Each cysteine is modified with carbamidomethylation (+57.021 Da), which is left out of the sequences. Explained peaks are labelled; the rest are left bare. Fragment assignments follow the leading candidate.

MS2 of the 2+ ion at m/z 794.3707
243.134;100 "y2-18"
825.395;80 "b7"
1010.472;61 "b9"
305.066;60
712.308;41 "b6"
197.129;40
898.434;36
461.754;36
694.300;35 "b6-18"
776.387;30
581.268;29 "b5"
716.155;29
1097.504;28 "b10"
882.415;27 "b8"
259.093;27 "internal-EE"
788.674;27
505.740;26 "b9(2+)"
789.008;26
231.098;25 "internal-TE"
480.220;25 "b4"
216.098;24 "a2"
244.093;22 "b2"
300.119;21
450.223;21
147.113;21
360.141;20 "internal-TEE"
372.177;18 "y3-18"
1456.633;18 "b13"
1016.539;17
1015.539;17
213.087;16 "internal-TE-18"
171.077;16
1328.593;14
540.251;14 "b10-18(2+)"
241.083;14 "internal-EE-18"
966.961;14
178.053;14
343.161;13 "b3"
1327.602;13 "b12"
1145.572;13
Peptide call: NEVHTMLGQSTEEI [99%]
Modifications: none; Calculated mass: 1586.7246 Da; Precursor error: +1.4 ppm; Cleavages seen: 11 of 13; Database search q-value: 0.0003; Source protein: Apolipoprotein E (Apoe, P08226); Residues: 130-143; Species: Mus musculus; Observed mass: 1586.727 Da; Specificity: one end was not made by the enzyme; Residues whose order the peaks leave open: N1-E2, T11-E12

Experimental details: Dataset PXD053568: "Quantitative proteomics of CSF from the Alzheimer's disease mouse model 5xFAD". Sample species: Mus musculus. Recorded for this sample: material: cerebrospinal fluid. The enzyme used for digestion was trypsin. MS/MS on Q Exactive HF, fragmentation by HCD.